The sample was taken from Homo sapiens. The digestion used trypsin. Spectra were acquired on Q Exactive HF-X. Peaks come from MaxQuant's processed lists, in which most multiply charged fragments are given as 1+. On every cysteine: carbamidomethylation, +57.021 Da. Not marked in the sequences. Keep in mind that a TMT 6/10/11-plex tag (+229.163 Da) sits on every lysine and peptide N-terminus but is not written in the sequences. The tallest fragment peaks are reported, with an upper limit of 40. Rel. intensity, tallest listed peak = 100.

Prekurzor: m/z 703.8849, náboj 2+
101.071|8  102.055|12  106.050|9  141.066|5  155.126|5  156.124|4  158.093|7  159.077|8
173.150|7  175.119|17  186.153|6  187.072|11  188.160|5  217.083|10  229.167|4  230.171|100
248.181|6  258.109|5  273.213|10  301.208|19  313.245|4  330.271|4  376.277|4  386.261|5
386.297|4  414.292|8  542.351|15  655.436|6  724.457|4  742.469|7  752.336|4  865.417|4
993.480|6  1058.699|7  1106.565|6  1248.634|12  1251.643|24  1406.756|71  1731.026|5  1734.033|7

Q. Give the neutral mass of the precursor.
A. A neutral mass of 1405.755 Da follows from (m/z − 1.00728) × 2.

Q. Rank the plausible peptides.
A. AIQLSMQGSSR, almost certain, 99%

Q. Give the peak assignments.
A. [(230.171, "cleaved tag"), (1406.756, "precursor+"), (301.208, "b1+"), (175.119, "y1+"), (542.351, "b3+"), (273.213, "a1+"), (414.292, "b2+"), (101.071, "imm. Q"), (742.469, "b5+"), (158.093, "y1-NH3+"), (1106.565, "y10+"), (993.480, "y9+"), (655.436, "b4+"), (752.336, "y7+"), (724.457, "b5-H2O+"), (386.297, "a2+"), (865.417, "y8+")]

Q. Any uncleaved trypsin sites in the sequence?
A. None.

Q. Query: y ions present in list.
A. y1, y7, y8, y9 and y10.